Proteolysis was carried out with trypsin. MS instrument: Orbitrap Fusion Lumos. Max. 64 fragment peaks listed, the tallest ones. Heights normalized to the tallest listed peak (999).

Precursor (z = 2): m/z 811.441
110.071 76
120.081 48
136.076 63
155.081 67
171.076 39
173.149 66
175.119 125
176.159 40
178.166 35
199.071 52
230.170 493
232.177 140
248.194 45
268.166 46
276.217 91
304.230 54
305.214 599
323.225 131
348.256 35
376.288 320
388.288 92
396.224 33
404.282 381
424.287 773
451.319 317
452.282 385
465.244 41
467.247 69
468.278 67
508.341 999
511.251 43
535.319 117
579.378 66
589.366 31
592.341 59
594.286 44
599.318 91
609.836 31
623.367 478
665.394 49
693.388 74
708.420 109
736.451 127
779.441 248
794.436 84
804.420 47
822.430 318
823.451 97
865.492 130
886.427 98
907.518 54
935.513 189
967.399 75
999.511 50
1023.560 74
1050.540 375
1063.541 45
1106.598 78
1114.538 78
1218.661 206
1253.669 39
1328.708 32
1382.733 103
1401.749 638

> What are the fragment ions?
y1 +K[TMTpro]: 451.319
y2 +G: 508.341
y3 +N[Deamidated]: 623.367
y4 +L: 736.451
y5 +E: 865.492
y7 +GT: 1023.560
b1 +[TMTpro]-F: 452.282
b2 +M[Oxidation]: 599.318
b5 +GTE: 886.427
b6 +L: 999.511
b7 +N[Deamidated]: 1114.538
y8-CH4SO: 1106.598
b2-CH4SO: 535.319
b3-CH4SO: 592.341
b4-CH4SO: 693.388
b5-CH4SO: 822.430
b6-CH4SO: 935.513
b7-CH4SO: 1050.540
a1: 424.287
precursor-CH4SO²⁺: 779.441
imm F: 120.081
tag ion: 305.214

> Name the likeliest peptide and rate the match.
[TMTpro]-FM[Oxidation]GTELN[Deamidated]GK[TMTpro] (0.99)

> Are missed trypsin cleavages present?
No missed sites.

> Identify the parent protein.
D-3-phosphoglycerate dehydrogenase (Phgdh, Q61753), residues 138 to 146 (shared; other genes: 1).